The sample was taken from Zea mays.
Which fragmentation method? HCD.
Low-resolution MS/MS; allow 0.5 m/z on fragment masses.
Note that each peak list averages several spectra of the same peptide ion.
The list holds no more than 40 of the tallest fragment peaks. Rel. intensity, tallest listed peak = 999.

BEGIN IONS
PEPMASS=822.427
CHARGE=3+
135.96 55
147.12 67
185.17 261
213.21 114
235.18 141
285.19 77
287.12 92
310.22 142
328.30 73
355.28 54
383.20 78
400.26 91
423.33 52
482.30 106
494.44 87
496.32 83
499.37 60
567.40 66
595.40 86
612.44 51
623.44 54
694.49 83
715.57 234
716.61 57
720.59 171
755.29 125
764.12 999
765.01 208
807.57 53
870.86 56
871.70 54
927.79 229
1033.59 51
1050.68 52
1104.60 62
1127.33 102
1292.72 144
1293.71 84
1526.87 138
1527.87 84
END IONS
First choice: VLDNGILVDPHNQNEIAEALYK, confident, 99%
Mods: none; Molecular formula: C109H173N29O36; Bond coverage: 15 of 21
Peak identities:
764.12 → y13 2+
185.17 → a2
715.57 → y12 2+
927.79 → y16 2+
1292.72 → y11
310.22 → y2
1526.87 → y13
755.29 → y13-H2O 2+ or y13-NH3 2+
213.21 → b2
482.30 → b5-NH3
1127.33 → y20 2+
494.44 → y4
595.40 → b6-NH3
1293.71 → y11 isotope
1527.87 → y13 isotope
694.49 → y6
328.30 → b3
147.12 → y1
499.37 → b5
870.86 → y15 2+
623.44 → y5
1050.68 → y9
423.33 → y3
612.44 → b6
1033.59 → y9-NH3